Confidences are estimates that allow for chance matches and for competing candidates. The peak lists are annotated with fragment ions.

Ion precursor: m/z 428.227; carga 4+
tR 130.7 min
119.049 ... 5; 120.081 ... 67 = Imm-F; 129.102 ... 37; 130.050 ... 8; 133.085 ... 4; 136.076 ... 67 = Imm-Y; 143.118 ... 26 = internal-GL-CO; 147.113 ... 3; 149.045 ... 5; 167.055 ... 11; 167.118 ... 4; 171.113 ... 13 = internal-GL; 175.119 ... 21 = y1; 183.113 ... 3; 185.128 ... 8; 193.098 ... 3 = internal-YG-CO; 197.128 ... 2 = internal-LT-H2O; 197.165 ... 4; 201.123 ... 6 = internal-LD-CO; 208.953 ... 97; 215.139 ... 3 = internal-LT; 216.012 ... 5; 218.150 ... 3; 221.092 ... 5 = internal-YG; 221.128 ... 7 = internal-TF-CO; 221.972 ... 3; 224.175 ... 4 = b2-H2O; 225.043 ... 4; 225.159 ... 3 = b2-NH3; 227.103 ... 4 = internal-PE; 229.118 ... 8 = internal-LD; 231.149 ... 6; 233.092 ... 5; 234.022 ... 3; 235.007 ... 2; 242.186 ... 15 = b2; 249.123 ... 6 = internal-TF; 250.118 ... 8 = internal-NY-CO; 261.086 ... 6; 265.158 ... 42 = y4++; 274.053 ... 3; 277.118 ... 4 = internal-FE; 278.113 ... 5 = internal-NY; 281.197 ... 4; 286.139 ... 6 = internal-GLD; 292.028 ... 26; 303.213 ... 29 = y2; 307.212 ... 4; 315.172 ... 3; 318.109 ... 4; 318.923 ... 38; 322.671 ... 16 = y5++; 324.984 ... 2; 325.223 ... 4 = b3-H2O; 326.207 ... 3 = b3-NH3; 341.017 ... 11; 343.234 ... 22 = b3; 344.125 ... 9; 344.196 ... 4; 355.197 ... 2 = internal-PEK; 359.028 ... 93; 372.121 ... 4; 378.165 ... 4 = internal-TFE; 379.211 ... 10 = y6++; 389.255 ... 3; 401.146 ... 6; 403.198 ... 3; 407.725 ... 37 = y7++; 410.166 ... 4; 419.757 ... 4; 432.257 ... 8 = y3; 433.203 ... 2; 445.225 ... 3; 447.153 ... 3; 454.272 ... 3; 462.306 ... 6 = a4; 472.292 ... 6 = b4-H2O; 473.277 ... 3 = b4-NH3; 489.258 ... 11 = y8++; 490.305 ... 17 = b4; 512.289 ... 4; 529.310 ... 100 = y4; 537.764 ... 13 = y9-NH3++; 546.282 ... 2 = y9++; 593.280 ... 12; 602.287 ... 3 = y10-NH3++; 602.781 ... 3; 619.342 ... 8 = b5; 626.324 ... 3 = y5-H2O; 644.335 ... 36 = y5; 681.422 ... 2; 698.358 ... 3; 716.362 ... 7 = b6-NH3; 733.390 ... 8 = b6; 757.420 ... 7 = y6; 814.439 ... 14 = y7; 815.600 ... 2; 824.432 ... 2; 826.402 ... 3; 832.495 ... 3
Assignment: KLTFENYGLDPEKR, probability 99%
Modified residues: none; Elemental formula: C77H120N20O24; Monoisotopic mass: 1708.8784 Da; Cleavages seen: 12 of 13; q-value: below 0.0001; Protein: Transketolase (tkt, P66962); Protein positions: 271-284; Protein's organism: Staphylococcus aureus; Observed mass: 1708.879 Da; Residues whose order the peaks leave open: K1-L2

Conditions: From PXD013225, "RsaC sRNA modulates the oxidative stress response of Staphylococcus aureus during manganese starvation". The sample was prepared from Staphylococcus aureus. For digestion, trypsin was used.